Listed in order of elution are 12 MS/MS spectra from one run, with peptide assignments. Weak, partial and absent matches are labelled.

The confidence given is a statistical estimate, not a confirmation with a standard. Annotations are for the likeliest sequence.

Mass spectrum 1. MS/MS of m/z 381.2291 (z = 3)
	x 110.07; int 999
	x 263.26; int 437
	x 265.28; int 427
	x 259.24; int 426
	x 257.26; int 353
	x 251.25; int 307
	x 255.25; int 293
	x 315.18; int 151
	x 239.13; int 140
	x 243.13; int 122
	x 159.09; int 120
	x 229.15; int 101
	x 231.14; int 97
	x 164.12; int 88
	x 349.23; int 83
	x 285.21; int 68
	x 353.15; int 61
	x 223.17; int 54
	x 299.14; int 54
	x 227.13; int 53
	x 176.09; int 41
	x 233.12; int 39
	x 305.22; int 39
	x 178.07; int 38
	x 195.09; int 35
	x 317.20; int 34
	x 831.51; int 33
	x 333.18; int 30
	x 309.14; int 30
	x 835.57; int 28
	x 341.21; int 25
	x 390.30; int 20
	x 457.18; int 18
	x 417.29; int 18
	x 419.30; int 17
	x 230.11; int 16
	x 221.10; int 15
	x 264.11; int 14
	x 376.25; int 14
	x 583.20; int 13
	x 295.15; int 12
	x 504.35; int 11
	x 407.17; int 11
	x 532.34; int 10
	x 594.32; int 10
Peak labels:
mz,ion
317.20,y3+
532.34,b2+
390.30,a1+
504.35,a2+
110.07,Imm-H
305.22,whole tag
Plausible peptides: {"[TMTpro]-INGHVAAR": "75%", "other": "25%"}
Neutral mass: 1140.665 Da

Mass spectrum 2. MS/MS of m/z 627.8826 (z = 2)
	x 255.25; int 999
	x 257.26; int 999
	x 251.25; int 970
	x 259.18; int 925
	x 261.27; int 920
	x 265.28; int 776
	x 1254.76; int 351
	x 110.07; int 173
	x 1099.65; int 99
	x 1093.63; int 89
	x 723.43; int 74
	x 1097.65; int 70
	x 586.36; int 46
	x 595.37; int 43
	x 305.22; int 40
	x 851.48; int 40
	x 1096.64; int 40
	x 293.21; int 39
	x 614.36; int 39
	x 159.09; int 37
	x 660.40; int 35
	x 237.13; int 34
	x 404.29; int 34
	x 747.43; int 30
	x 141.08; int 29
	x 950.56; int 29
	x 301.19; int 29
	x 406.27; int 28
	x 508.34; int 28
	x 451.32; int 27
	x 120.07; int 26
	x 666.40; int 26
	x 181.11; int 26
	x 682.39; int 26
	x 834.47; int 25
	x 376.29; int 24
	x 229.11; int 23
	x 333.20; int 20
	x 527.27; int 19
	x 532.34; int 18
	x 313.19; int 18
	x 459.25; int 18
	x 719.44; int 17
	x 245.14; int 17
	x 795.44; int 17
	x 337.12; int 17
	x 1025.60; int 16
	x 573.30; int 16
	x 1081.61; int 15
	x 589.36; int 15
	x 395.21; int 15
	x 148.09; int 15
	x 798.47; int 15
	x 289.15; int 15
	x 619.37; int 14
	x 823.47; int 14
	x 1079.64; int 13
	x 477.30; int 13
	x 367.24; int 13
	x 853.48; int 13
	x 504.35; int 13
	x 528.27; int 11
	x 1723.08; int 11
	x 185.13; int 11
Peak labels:
mz,ion
451.32,y1+
508.34,y2+
595.37,y3+
666.40,y4+
723.43,y5+
851.48,y6+
404.29,b1+
532.34,b2+
589.36,b3+
660.40,b4+
747.43,b5+
834.47,y6-NH3+
376.29,a1+
504.35,a2+
719.44,a5+
619.37,parent-NH3++
1254.76,parent+
305.22,whole tag
Plausible peptides: {"[TMTpro]-VQGASGK[TMTpro]": "90%"}
Intensity explained: 11% | Bond coverage: 6 of 6 | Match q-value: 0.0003 | Neutral mass: 1253.751 Da

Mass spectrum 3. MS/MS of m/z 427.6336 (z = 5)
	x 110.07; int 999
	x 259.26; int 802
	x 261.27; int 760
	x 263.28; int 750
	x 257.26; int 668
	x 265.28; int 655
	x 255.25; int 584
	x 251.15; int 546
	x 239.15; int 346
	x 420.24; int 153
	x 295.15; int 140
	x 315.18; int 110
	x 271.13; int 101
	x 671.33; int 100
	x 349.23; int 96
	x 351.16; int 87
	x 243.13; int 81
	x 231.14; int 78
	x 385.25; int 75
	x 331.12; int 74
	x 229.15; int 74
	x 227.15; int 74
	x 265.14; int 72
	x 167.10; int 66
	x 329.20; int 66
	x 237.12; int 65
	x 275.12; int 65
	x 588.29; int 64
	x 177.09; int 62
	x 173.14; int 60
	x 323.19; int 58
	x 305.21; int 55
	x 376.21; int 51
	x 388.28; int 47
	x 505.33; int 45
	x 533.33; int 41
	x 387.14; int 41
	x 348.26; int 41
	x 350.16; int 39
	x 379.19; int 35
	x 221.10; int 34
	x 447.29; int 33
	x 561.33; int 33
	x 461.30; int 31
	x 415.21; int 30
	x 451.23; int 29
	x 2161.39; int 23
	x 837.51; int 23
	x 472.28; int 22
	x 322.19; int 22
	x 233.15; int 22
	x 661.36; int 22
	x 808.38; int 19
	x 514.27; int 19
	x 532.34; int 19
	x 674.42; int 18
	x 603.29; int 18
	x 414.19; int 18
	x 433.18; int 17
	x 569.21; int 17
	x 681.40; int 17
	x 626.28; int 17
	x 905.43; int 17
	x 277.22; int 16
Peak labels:
mz,ion
322.19,y2+
451.23,y3+
588.29,y4+
420.24,b1+
533.33,b2+
671.33,y5-CH4SO+
505.33,a2+
110.07,Imm-H
305.21,whole tag
Plausible peptides: {"[TMTpro]-DLEAK[TMTpro]PHM[Oxidation]HEFR": "90%"}
Intensity explained: 17% | Bond coverage: 5 of 11 | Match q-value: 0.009 | Neutral mass: 2133.132 Da

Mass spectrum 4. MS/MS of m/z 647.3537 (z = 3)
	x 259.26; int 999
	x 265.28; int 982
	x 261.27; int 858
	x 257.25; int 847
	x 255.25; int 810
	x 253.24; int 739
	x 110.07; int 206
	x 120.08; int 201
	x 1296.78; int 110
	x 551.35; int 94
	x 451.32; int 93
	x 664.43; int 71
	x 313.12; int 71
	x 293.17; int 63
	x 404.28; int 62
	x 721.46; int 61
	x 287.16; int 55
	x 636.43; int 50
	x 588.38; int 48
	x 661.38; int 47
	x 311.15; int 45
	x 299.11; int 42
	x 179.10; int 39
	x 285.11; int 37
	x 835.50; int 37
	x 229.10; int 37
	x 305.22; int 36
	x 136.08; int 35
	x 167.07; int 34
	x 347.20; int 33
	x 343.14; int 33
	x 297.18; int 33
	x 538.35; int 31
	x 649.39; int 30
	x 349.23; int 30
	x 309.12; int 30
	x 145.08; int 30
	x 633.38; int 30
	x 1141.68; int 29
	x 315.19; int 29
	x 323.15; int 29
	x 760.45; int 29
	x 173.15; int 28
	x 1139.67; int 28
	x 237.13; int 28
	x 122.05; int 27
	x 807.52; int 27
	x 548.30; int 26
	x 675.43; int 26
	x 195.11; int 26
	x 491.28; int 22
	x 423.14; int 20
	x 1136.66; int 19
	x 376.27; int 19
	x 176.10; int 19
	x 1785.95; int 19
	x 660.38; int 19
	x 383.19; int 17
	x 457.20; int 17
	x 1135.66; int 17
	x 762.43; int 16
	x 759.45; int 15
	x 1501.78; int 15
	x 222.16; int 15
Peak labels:
mz,ion
451.32,y1+
588.38,y2+
404.28,b1+
551.35,b2+
664.43,b3+
721.46,b4+
835.50,b5+
110.07,Imm-H
120.08,Imm-F
305.22,whole tag
Plausible peptides: {"[TMTpro]-VFLGNSDNNSHK[TMTpro]": "90%"}
Intensity explained: 12% | Bond coverage: 7 of 11 | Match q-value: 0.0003 | Neutral mass: 1939.039 Da

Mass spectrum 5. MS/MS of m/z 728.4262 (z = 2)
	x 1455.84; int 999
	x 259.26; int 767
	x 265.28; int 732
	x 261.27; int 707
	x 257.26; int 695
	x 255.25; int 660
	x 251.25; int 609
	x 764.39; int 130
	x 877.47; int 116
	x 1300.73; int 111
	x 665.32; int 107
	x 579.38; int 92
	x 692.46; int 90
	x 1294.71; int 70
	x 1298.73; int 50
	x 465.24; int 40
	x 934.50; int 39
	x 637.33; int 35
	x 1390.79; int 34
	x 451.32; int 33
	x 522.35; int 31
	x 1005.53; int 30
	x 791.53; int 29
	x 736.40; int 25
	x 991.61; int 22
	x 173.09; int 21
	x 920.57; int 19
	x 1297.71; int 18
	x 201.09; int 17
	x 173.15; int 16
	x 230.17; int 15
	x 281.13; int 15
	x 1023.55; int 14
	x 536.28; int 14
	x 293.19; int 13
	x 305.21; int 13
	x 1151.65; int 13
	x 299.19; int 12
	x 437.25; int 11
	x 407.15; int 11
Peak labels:
mz,ion
451.32,y1+
522.35,y2+
579.38,y3+
692.46,y4+
791.53,y5+
920.57,y6+
991.61,y7+
465.24,b1+
536.28,b2+
665.32,b3+
764.39,b4+
877.47,b5+
934.50,b6+
1005.53,b7+
437.25,a1+
637.33,a3+
736.40,a4+
1455.84,parent+
305.21,whole tag
Plausible peptides: {"[TMTpro]-C[Carbamidomethyl]AEVIGAK[TMTpro]": "90%"}
Intensity explained: 29% | Bond coverage: 7 of 7 | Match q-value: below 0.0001 | Neutral mass: 1454.838 Da

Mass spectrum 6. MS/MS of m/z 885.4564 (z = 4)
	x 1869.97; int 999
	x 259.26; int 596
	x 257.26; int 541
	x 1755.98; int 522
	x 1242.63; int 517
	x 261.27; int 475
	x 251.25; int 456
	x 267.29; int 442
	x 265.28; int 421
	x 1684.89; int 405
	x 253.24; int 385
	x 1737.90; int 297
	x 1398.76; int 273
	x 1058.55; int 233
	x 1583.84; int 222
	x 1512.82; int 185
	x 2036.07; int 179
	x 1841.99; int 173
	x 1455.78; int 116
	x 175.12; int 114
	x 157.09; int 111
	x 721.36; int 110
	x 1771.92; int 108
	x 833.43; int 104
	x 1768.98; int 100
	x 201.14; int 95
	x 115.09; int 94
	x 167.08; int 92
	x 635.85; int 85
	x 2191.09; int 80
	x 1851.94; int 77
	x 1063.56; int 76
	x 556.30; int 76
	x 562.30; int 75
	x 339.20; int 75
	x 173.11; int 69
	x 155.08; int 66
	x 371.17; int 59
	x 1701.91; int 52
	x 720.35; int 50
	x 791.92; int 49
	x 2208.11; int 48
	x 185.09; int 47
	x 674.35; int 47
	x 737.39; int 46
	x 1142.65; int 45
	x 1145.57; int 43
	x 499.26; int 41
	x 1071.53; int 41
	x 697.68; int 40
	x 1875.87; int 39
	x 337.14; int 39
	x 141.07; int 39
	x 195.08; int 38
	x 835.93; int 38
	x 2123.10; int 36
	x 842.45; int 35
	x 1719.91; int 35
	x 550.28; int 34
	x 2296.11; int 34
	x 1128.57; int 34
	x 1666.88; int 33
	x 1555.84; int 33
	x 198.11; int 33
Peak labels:
mz,ion
175.12,y1+
720.35,y6+
833.43,y7+
1058.55,y9+
1145.57,y10+
1242.63,y11+
1142.65,b5+
635.85,b6++
1398.76,b7+
1455.78,b8+
1512.82,b9+
1583.84,b10+
1684.89,b11+
1869.97,b13+
1666.88,b11-H2O+
1737.90,b12-H2O+
2208.11,b17-H2O+
1555.84,a10+
1841.99,a13+
Plausible peptides: {"[TMTpro]-K[TMTpro]ASSC[Carbamidomethyl]QQGGATANPSATAPSPQLSSEIER": "99%"}
Intensity explained: 39% | Bond coverage: 14 of 28 | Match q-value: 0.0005 | Neutral mass: 3537.796 Da

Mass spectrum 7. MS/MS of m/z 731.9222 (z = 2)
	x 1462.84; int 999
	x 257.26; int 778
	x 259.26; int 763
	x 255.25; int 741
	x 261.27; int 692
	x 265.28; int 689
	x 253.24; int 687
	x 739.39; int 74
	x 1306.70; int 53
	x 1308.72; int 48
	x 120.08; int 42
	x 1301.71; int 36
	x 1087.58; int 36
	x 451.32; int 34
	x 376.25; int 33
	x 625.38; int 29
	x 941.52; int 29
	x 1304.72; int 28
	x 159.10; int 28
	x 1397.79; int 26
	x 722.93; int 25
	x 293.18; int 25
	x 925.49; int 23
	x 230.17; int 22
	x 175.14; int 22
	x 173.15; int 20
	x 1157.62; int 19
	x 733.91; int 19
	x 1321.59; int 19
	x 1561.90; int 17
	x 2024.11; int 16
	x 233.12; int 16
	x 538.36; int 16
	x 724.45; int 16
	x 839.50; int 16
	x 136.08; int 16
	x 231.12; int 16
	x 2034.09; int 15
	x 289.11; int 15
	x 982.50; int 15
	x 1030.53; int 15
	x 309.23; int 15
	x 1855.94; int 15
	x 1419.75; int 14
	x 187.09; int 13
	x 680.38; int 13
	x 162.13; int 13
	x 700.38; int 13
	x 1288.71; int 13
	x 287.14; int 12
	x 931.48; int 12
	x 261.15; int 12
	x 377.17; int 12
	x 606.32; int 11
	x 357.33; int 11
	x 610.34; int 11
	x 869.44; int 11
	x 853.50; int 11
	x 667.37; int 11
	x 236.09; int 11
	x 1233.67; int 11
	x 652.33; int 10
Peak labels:
mz,ion
451.32,y1+
538.36,y2+
625.38,y3+
724.45,y4+
853.50,y5+
1087.58,y7+
376.25,b1+
739.39,b4+
925.49,b6+
722.93,parent-H2O++
1462.84,parent+
120.08,Imm-F
Plausible peptides: {"[TMTpro]-AFSEVSSK[TMTpro]": "85%", "other": "15%"}
Intensity explained: 21% | Bond coverage: 6 of 7 | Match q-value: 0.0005 | Neutral mass: 1461.830 Da

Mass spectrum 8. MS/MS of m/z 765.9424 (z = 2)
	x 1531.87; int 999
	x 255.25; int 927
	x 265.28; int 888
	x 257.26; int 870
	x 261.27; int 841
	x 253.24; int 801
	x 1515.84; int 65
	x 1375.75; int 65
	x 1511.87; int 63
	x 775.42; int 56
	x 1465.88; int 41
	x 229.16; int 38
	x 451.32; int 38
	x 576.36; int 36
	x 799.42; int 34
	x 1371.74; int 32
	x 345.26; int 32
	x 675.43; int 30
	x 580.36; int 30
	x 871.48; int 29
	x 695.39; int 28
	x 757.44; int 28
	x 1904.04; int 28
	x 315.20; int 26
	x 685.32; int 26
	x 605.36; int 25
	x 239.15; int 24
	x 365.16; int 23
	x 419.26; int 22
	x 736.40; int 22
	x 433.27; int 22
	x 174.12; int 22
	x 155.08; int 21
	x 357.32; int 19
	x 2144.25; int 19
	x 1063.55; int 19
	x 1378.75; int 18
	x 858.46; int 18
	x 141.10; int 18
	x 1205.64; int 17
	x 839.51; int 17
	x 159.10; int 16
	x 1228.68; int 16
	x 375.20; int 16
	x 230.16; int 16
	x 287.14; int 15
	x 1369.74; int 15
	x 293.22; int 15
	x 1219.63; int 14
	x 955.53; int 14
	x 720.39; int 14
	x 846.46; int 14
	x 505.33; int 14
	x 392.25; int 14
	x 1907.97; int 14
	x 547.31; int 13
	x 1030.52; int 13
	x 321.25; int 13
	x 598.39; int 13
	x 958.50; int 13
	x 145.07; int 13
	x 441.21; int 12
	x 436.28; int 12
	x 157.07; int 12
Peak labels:
mz,ion
451.32,y1+
598.39,y2+
871.48,y5+
419.26,b1+
547.31,b2+
775.42,b4+
846.46,b5+
1063.55,b7-NH3+
757.44,parent-NH3++
Plausible peptides: {"[TMTpro]-NQIDASFK[TMTpro]": "90%"}
Intensity explained: 3% | Bond coverage: 7 of 7 | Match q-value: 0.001 | Source protein: Glomulin isoform X1 (Glmn, A0A9J7GB95) | Neutral mass: 1529.870 Da

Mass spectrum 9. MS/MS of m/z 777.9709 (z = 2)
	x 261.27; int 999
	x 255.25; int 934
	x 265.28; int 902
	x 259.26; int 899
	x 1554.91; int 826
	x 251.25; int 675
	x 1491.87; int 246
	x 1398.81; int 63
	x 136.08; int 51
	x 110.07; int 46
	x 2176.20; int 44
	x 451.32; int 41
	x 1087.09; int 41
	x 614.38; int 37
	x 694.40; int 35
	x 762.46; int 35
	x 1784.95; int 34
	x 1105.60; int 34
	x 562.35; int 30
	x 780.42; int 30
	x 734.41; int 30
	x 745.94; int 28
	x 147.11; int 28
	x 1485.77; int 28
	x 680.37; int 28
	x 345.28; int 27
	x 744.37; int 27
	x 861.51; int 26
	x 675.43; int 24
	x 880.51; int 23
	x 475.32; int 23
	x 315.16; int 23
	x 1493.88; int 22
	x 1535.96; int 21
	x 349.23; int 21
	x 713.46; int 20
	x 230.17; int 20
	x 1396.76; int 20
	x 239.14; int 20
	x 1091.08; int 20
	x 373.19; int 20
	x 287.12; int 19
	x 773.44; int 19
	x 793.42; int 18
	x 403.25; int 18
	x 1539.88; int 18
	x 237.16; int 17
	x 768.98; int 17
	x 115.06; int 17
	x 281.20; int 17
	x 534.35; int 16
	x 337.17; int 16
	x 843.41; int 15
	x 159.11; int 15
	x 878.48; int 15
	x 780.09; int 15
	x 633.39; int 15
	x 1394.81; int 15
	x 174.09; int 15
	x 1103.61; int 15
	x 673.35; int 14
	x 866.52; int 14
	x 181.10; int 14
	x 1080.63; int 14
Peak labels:
mz,ion
451.32,y1+
694.40,y3+
880.51,y5+
1080.63,y7+
475.32,b2+
562.35,b3+
675.43,b4+
762.46,b5+
534.35,a3+
Plausible peptides: {"[TMTpro]-AVSISVQDK[TMTpro]": "90%"}
Intensity explained: 4% | Bond coverage: 6 of 8 | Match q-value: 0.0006 | Neutral mass: 1553.927 Da

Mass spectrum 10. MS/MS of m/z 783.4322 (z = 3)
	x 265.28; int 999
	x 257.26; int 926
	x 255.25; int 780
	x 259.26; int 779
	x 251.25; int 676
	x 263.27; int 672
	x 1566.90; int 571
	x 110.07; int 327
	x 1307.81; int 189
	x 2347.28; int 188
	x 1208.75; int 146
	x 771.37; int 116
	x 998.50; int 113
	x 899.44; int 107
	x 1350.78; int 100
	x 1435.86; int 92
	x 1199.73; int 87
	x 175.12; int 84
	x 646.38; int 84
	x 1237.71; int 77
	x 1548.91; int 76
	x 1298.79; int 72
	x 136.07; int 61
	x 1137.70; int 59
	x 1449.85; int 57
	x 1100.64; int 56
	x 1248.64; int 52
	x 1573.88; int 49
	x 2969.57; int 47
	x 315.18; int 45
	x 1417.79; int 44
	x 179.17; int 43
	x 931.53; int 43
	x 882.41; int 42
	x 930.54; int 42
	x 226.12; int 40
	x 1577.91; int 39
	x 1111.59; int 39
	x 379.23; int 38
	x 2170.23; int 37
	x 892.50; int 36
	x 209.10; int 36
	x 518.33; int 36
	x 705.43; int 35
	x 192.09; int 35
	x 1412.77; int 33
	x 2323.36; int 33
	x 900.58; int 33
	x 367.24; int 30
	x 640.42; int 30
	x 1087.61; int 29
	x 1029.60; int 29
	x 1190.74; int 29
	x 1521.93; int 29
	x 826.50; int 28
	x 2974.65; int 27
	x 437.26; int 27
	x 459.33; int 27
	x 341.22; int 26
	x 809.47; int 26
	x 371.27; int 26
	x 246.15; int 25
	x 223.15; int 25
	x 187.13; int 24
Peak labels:
mz,ion
175.12,y1+
246.15,y2+
771.37,y7+
899.44,y8+
998.50,y9+
1111.59,y10+
1248.64,y11+
518.33,b2+
646.38,b3+
930.54,b6+
1029.60,b7+
1100.64,b8+
1237.71,b9+
1350.78,b10+
1449.85,b11+
1577.91,b12+
882.41,y8-NH3+
110.07,Imm-H
Plausible peptides: {"[TMTpro]-NVQLNGVAHLVQPNQADAR": "99%"}
Intensity explained: 16% | Bond coverage: 11 of 18 | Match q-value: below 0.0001 | Neutral mass: 2347.275 Da

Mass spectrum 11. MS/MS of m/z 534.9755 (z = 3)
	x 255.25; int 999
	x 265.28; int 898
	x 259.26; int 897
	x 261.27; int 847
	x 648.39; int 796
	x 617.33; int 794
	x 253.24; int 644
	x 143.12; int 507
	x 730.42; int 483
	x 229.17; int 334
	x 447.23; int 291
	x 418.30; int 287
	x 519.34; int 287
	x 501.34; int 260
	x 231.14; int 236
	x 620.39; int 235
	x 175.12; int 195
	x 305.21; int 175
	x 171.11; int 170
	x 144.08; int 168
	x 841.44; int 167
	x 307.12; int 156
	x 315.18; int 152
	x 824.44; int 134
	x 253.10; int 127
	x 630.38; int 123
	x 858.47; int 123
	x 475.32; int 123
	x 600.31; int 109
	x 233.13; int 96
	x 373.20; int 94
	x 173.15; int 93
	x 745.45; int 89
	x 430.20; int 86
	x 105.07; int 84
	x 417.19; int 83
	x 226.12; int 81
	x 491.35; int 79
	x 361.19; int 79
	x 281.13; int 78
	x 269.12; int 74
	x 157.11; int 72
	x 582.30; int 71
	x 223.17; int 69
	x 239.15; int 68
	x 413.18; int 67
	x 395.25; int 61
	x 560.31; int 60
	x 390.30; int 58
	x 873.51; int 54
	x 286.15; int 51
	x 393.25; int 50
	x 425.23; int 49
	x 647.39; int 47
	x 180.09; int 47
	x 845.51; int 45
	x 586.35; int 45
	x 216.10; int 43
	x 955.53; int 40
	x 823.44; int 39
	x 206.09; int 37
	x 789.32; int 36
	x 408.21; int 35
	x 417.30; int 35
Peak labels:
mz,ion
175.12,y1+
447.23,y4+
560.31,y5+
617.33,y6+
730.42,y7+
858.47,y8+
955.53,y9+
418.30,b1+
519.34,b2+
648.39,b3+
745.45,b4+
873.51,b5+
286.15,y2-NH3+
430.20,y4-NH3+
600.31,y6-NH3+
841.44,y8-NH3+
501.34,b2-H2O+
630.38,b3-H2O+
390.30,a1+
491.35,a2+
620.39,a3+
305.21,whole tag
Plausible peptides: {"[TMTpro]-LTEPQLGLGSQR": "99%"}
Intensity explained: 37% | Bond coverage: 9 of 11 | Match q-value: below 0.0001 | Neutral mass: 1601.905 Da

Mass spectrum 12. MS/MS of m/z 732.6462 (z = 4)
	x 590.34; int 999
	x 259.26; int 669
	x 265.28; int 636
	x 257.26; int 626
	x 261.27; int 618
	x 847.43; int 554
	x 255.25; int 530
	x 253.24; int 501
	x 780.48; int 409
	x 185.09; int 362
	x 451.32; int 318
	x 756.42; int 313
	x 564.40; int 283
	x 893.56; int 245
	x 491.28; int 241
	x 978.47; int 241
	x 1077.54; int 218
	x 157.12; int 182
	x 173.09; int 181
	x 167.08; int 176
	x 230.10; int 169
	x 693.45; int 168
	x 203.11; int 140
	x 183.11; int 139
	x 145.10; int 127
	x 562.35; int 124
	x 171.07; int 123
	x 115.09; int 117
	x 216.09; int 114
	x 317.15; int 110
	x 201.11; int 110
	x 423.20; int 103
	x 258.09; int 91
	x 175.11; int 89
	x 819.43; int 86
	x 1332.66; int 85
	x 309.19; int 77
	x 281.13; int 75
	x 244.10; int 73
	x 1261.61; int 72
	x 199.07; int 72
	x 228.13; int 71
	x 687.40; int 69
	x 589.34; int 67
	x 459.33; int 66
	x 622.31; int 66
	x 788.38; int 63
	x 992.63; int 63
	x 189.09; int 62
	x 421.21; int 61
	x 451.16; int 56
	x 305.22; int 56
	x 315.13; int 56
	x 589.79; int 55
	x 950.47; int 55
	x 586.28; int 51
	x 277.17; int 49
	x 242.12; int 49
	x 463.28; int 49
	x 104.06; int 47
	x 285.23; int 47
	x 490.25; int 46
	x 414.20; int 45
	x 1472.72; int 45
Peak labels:
mz,ion
451.32,y1+
564.40,y2+
693.45,y3+
780.48,y4+
893.56,y5+
992.63,y6+
491.28,b2+
590.34,b3+
687.40,b4+
847.43,b5+
978.47,b6+
1077.54,b7+
1332.66,b10-H2O+
463.28,a2+
562.35,a3+
819.43,a5+
950.47,a6+
315.13,internal NEA
414.20,internal NEAV
305.22,whole tag
Plausible peptides: {"[TMTpro]-GEVPC[Carbamidomethyl]MVTTASALNEAVLSELK[TMTpro]": "99%"}
Intensity explained: 37% | Bond coverage: 12 of 21 | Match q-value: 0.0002 | Neutral mass: 2926.556 Da

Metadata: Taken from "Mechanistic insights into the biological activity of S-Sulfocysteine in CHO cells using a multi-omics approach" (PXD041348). Material from Cricetulus griseus was analysed. The sample: run type: fraction series; strain: CHO-K1 GS; material: cells; extract: tryptic peptides, high pH reversed-phase fraction; fraction: fraction 3. The digest was prepared with trypsin. Note that the instrument was timsTOF Pro.